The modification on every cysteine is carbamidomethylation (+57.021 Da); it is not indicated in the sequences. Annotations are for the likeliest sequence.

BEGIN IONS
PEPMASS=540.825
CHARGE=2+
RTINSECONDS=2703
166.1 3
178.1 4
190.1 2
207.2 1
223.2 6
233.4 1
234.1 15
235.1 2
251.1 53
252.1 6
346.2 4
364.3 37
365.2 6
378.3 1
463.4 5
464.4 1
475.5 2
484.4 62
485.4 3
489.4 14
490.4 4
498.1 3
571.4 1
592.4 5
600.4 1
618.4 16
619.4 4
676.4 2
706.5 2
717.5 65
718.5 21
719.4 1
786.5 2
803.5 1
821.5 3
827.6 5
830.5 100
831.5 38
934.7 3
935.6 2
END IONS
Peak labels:
489.4 y4
618.4 y5 +E
717.5 y6 +V
830.5 y7 +I
484.4 y8 2+ +H
251.1 b2 +LH
364.3 b3 +I
463.4 b4 +V
592.4 b5 +E
821.5 b7 +TQ
934.7 b8 +L
234.1 b2-NH3
346.2 b3-H2O
223.2 a2
365.2 b3 isotope
464.4 b4 isotope
490.4 y4 isotope
619.4 y5 isotope
718.5 y6 isotope
831.5 y7 isotope
935.6 b8 isotope
First choice: LHIVETQLK
Est. probability: 99%
Modified residues: none | Molecular formula: C49H85N13O14 | Calculated monoisotopic mass: 1079.6339 Da | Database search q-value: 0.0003 | Protein match: ABC transporter ATP binding protein (mhp611, Q5ZZU6) | Position in protein: 509-517 | Neutral mass: 1079.635 Da

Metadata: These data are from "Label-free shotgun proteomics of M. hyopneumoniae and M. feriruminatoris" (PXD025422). Species listed for the study: Mesomycoplasma hyopneumoniae 232 and Mycoplasma feriruminatoris. Digestion enzyme: trypsin. Instrument used: LTQ Orbitrap Velos. Fragmentation used: CID. Fragment masses are of low resolution, good to about 0.5 m/z.